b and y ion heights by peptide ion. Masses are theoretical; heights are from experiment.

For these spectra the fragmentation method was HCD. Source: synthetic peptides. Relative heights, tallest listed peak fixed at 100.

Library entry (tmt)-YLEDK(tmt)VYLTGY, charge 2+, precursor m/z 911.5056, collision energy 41
#1 182.08|13% <y1+>
#2 239.10|11% <y2+>
#3 340.15|4% <y3+>
#4 393.23|100% <b1+>
#5 506.32|36% <b2+>
#6 554.33|56% <b5++>
#7 603.86|35% <b6++>
#8 635.36|28% <b3+>
#9 685.39|22% <b7++>
#10 741.93|4% <b8++>
#11 750.39|93% <b4+>
#12 792.46|2% <b9++>
#13 1072.62|4% <y7+>
#14 1107.65|5% <b5+>
#15 1187.65|5% <y8+>
#16 1206.71|2% <b6+>
#17 1369.78|1% <b7+>
#18 1429.78|1% <y10+>

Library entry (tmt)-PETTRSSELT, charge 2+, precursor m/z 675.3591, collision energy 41
#1 120.07|26% <y1+>
#2 233.15|15% <y2+>
#3 407.73|26% <b5++>
#4 451.25|10% <b6++>
#5 456.27|52% <b2+>
#6 494.77|14% <b7++>
#7 557.31|30% <b3+>
#8 559.29|100% <b8++>
#9 615.83|21% <b9++>
#10 658.36|27% <b4+>
#11 692.36|5% <y6+>
#12 793.41|14% <y7+>
#13 894.45|26% <y8+>
#14 1023.50|10% <y9+>
#15 1117.57|6% <b8+>

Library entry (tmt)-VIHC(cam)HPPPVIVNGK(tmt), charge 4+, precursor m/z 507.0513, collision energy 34
#1 274.17|3% <y3++>
#2 323.71|2% <y4++>
#3 325.18|2% <b6+++>
#4 329.24|3% <b1+>
#5 357.53|3% <b7+++>
#6 376.28|13% <y1+>
#7 422.90|1% <b9+++>
#8 433.30|49% <y2+>
#9 438.74|25% <b5++>
#10 442.32|3% <b2+>
#11 487.27|23% <b6++>
#12 535.79|8% <b7++>
#13 547.34|86% <y3+>
#14 579.38|4% <b3+>
#15 584.32|3% <b8++>
#16 633.85|100% <b9++>
#17 646.41|19% <y4+>
#18 690.39|51% <b10++>
#19 739.41|8% <b4+>
#20 739.93|4% <b11++>
#21 759.49|1% <y5+>
#22 876.47|40% <b5+>
#23 973.52|2% <b6+>

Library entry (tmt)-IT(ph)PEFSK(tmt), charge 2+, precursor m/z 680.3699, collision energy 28
#1 343.25|11% <b1+>
#2 376.28|5% <y1+>
#3 463.31|3% <y2+>
#4 524.27|32% <b2+>
#5 610.38|7% <y3+>
#6 750.36|2% <b4+>
#7 836.47|100% <y5+>

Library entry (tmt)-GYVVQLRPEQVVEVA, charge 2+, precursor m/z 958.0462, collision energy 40
#1 189.12|10% <y2+>
#2 287.19|57% <b1+>
#3 450.26|97% <b2+>
#4 523.32|24% <b7++>
#5 549.32|100% <b3+>
#6 571.85|4% <b8++>
#7 636.37|45% <b9++>
#8 648.39|75% <b4+>
#9 700.40|63% <b10++>
#10 749.93|48% <b11++>
#11 776.45|85% <b5+>
#12 799.47|46% <b12++>
#13 863.99|59% <b13++>
#14 870.46|4% <y8+>
#15 889.53|33% <b6+>
#16 913.52|6% <b14++>
#17 1026.56|8% <y9+>
#18 1045.64|8% <b7+>
#19 1139.64|7% <y10+>
#20 1267.70|10% <y11+>
#21 1271.73|8% <b9+>
#22 1366.77|17% <y12+>
#23 1399.79|6% <b10+>
#24 1465.84|8% <y13+>
#25 1628.90|4% <y14+>